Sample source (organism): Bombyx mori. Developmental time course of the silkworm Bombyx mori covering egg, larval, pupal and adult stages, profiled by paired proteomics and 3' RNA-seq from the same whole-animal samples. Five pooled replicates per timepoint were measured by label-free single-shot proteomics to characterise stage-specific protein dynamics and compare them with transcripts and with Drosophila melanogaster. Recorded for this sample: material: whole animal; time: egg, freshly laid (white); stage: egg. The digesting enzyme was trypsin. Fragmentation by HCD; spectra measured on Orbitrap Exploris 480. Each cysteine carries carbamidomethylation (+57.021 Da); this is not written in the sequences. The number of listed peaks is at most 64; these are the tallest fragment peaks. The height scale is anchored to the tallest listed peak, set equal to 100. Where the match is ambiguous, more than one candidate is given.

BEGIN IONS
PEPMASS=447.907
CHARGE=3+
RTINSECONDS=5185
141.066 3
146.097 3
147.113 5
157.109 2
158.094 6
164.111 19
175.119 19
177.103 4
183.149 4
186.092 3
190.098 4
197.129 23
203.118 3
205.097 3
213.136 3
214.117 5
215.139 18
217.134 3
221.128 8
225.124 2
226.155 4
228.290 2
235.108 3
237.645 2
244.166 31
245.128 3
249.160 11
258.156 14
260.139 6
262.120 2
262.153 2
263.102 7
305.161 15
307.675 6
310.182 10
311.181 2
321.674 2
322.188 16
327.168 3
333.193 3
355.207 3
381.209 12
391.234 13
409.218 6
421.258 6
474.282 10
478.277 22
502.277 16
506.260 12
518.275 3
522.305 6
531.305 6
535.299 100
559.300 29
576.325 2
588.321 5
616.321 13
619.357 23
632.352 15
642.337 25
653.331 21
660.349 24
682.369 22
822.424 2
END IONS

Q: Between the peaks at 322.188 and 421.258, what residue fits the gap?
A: The spacing comes out at 99.070. That corresponds to valine (V), residue mass 99.068.

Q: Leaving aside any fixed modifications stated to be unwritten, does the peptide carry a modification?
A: No modification to report.

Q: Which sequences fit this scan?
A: RTPFGTFGGVFR - 0.99

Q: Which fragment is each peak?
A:
y5 535.30
b5 559.30
b6-H2O 642.34
b6 660.35
y4 478.28
y6 682.37
y1 175.12
b4 502.28
y2 322.19
a6 632.35
y2-NH3 305.16
b2 258.16
a4 474.28
y1-NH3 158.09
a5 531.31
y3 421.26
internal GGV 214.12
internal FG-CO 177.10
internal FG 205.10
y5-NH3 518.28
internal PF-CO 217.13
internal PF 245.13
b3 355.21
y1-H2O 157.11
y8-H2O 822.42
b6-H2O++ 321.67
internal FGG 262.12

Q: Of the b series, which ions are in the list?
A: b2, b3, b4, b5 and b6.

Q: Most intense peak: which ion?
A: The signal at m/z 535.299 is annotated y5: the last 5 residues (GGVFR), charge 1+.

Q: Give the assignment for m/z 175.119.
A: The peak at m/z 175.119 is y1: the last residue (R), charge 1+.

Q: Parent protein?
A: Putative acetyl transferase (Bmat1, C6L8Q2), residues 15 to 26.